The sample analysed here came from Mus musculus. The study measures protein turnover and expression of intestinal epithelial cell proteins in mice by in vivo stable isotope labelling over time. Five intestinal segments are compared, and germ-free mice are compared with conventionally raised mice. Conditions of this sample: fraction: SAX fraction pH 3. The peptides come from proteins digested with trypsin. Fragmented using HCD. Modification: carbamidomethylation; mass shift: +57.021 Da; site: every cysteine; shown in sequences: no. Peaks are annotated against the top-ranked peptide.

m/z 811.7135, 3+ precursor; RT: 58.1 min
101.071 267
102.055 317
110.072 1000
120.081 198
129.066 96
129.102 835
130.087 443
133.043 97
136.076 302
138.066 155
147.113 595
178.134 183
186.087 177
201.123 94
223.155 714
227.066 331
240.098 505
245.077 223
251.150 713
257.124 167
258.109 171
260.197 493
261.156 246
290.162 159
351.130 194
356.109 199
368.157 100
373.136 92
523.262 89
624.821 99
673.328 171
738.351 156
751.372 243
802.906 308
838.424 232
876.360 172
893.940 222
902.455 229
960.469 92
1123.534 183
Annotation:
- 147.113: y1 +K
- 260.197: y2 +L
- 624.821: y11++
- 802.906: y14++ +LQD
- 838.424: y15++ +A
- 902.455: y16++ +Q
- 245.077: b2 +ED
- 129.102: y1-H2O
- 130.087: y1-NH3
- 673.328: y12-H2O++
- 893.940: y16-NH3++
- 227.066: b2-H2O
- 356.109: b3-H2O
- 102.055: a1
- 373.136: DEQ internal
- 101.071: imm(Q)
- 133.043: imm(C(cam))
Assignment: EDEQQQALQDIASRCTANDLK [90%]
Mods: only the fixed ones | Elemental formula: C97H161N31O40S | Precursor mass error: -2.1 ppm | Explained intensity: 46% | Bond coverage: 7 of 20 | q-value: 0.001 | Source protein: DNA ligase 3 (Lig3, P97386) | Residues: 395-415 | Precursor neutral mass: 2432.119 Da | Order not fixed by the main ion series: E1-D2, E3-Q5, L8-D10, I11-D19